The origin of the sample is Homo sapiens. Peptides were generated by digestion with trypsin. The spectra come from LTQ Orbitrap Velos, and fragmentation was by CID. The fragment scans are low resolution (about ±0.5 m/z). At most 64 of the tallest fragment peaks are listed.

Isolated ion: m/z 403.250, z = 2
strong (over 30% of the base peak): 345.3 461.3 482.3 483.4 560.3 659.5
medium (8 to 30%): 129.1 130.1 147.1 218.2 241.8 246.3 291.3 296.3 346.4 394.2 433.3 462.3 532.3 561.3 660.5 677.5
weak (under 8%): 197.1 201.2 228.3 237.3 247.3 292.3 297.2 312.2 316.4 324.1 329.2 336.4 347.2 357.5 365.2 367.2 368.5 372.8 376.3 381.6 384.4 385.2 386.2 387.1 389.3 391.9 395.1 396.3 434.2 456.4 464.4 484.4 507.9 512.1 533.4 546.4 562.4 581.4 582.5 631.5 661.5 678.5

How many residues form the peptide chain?
7 amino acid residues.

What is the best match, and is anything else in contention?
(-17.03)-QLVHVVK
Confidence in the match: 0.99

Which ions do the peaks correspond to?
mz,ion
147.1,y1+
246.3,y2+
345.3,y3+
482.3,y4+
241.8,y4++
581.4,y5+
291.3,y5++
324.1,b3+
461.3,b4+
560.3,b5+
659.5,b6+
129.1,y1-H2O+
677.5,y6-NH3+
197.1,a2+
296.3,a3+
433.3,a4+
532.3,a5+
394.2,p-H2O++
462.3,b4+ isotope
483.4,y4+ isotope
561.3,b5+ isotope
582.5,y5+ isotope
660.5,b6+ isotope
678.5,y6-NH3+ isotope